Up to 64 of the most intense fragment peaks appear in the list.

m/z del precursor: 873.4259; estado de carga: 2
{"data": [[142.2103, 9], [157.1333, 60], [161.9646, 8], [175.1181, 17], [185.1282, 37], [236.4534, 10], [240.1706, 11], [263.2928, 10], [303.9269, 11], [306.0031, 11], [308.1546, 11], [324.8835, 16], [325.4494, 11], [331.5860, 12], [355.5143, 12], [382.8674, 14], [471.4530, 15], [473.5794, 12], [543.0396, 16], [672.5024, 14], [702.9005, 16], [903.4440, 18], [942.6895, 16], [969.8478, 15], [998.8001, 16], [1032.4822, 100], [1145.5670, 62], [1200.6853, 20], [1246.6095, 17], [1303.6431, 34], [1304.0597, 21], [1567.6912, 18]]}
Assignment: AIEEGTLEEIEEEVR - 99%
PTMs: none
Molecular formula: C73H120N18O31
Calculated monoisotopic mass: 1744.8367 Da
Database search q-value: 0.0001
Fragment matches: 1032.4822 -> y8, 1145.5670 -> y9, 157.1333 -> a2, 185.1282 -> b2, 1303.6431 -> y11, 903.4440 -> y7, 175.1181 -> y1, 1246.6095 -> y10

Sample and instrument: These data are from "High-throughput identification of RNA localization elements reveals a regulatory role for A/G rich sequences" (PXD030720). The biological source of the sample is Mus musculus. The sample: material: RNA pull-down eluate from differentiated neuronal cell lysate; extract: desthiobiotinylated RNA affinity purification. The protease here was trypsin. Instrument | Q Exactive HF. These are deconvoluted peaks, so an ion of higher charge, the precursor included, can appear at its 1+ m/z.